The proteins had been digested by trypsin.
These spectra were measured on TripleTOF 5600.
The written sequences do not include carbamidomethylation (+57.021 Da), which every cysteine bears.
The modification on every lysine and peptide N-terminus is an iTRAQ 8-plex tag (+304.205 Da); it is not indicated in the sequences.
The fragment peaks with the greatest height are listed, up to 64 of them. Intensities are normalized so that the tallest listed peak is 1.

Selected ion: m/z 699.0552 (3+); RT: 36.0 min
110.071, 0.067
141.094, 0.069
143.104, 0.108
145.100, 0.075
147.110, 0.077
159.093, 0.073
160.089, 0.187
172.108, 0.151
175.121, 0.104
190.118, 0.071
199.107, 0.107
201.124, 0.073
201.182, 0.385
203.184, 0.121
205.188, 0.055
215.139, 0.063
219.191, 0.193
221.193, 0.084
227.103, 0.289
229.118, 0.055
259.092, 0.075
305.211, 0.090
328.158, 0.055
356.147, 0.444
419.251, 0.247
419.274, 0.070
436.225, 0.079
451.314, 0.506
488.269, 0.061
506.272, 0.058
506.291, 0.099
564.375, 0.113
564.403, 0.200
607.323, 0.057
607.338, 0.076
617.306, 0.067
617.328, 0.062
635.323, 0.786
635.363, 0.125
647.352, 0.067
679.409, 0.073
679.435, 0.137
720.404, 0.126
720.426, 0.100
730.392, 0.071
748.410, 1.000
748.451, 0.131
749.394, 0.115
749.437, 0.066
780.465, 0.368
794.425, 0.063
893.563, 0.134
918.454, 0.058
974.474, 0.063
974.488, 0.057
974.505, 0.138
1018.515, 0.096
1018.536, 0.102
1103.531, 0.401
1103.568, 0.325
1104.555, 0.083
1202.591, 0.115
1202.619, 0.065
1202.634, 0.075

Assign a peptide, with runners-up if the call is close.
NSELPEEVITDLK
Confidence: 99%

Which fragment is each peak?
199.107 → int. PE-CO
201.124 → int. EV-CO
215.139 → int. IT
227.103 → int. PE
229.118 → int. EV
259.092 → int. EE
305.211 → intact tag
356.147 → int. PEE
419.251 → b1
451.314 → y1
488.269 → b2-H2O
506.291 → b2
564.403 → y2
607.338 → a3
617.328 → b3-H2O
635.323 → b3
679.435 → y3
730.392 → b4-H2O
748.410 → b4
780.465 → y4
893.563 → y5
974.505 → b6
1103.568 → b7
1202.619 → b8

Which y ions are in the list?
y1, y2, y3, y4 and y5.

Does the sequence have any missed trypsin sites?
Missed cleavages: none.

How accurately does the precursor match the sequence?
We calculate m/z 699.0629, so the error is -11.1 ppm.

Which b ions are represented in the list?
b1, b2, b3, b4, b6, b7 and b8.